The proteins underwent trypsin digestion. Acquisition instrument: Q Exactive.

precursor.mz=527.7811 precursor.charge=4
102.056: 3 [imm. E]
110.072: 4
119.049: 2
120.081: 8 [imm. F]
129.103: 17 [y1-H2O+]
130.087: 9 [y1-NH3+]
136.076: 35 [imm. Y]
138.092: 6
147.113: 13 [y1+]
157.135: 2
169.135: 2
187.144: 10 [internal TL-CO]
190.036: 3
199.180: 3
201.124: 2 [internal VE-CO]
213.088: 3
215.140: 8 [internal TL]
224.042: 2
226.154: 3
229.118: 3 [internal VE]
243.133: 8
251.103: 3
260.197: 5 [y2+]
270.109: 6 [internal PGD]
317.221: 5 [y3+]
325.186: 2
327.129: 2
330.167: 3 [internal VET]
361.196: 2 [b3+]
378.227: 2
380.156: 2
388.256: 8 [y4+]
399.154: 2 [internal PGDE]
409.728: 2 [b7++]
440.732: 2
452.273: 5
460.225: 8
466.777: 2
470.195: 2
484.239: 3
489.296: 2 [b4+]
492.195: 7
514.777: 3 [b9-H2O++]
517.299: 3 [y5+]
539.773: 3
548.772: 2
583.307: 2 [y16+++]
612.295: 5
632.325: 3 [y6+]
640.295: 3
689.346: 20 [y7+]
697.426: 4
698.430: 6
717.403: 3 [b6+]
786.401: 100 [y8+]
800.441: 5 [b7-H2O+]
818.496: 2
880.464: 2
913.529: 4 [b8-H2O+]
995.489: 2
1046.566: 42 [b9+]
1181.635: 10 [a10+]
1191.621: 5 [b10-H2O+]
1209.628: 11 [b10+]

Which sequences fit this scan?
RGFKVETLDYLPGDEAGIK 0.99

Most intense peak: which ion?
The peak at m/z 786.401 is y8+: the last 8 residues (PGDEAGIK), charge 1+.